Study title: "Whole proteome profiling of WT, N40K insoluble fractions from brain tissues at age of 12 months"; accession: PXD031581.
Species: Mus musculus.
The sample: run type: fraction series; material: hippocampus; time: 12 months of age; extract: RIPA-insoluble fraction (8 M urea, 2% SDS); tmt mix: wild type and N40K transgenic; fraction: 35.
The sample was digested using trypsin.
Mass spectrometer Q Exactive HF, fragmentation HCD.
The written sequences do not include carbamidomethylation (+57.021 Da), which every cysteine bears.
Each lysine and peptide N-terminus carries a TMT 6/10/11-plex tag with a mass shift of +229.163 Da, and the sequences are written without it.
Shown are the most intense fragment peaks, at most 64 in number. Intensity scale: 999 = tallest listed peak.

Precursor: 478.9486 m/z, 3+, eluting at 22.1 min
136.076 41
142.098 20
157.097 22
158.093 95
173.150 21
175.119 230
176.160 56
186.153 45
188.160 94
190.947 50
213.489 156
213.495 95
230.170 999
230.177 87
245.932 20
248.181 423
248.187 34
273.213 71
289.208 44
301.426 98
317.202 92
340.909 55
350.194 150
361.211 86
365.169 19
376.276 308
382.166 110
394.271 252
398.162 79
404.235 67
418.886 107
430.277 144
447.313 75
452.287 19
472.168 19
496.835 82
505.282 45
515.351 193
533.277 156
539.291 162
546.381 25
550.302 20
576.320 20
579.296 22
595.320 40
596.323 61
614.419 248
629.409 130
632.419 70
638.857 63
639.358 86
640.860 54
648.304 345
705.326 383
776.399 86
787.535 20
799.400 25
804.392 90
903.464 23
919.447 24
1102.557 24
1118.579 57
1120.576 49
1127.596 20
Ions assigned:
* 376.28 = y1
* 787.54 = y5
* 394.27 = y5++
* 317.20 = b1
* 404.24 = b2
* 533.28 = b3
* 648.30 = b4
* 705.33 = b5
* 804.39 = b6
* 903.46 = b7
* 515.35 = y2-NH3
* 614.42 = y3-NH3
* 289.21 = a1
* 505.28 = a3
* 776.40 = a6
* 230.17 = whole tag
Best candidate: SSEDGVVRK [99%]
Chemical formula: C55[13C]8H109N15[15N]2O20; Calculated mass: 1433.8244 Da; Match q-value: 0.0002; Organism: Mus musculus; Precursor neutral mass: 1433.824 Da; Order not shown by the fragments: none